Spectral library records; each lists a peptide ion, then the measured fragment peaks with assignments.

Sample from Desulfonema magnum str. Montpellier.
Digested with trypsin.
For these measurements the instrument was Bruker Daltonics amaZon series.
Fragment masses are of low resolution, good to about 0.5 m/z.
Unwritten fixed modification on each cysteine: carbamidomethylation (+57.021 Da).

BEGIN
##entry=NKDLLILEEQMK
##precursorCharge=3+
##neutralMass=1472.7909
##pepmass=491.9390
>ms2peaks
147.04	627 y1
201.02	503
243.01	317
278.13	819 y2
292.81	352 b5 2+
324.17	564
332.72	829 y5 2+
340.84	415
372.24	945
380.62	757
389.20	9394 y6 2+
408.41	315
425.23	1318
436.28	1553
445.78	2440 y7 2+
451.02	441
457.01	393
461.27	901 b8-H2O 2+
461.80	355
463.94	428
475.93	871
477.41	324
481.75	845
485.15	1064
505.01	354
509.26	435
510.15	419
525.22	376
534.04	457
535.31	5395 y4
543.35	1431
550.21	428
560.24	313
565.81	857
567.25	481
583.42	433
584.43	3706 b5
608.29	1097
622.41	377
628.21	388
637.11	2075
650.21	632
655.22	423
656.21	381
664.29	9999 y5
670.13	885
681.14	349
696.90	980
697.43	7914 b6
755.46	306
759.27	455
777.43	3213 y6
782.60	1327 a7
792.42	1809
809.90	926
810.90	9184
811.59	573
890.44	542 y7
891.78	576
894.46	474
939.64	2746 b8
971.12	8998
1126.72	1086
1196.65	1896 b10
END
How sure: 0.99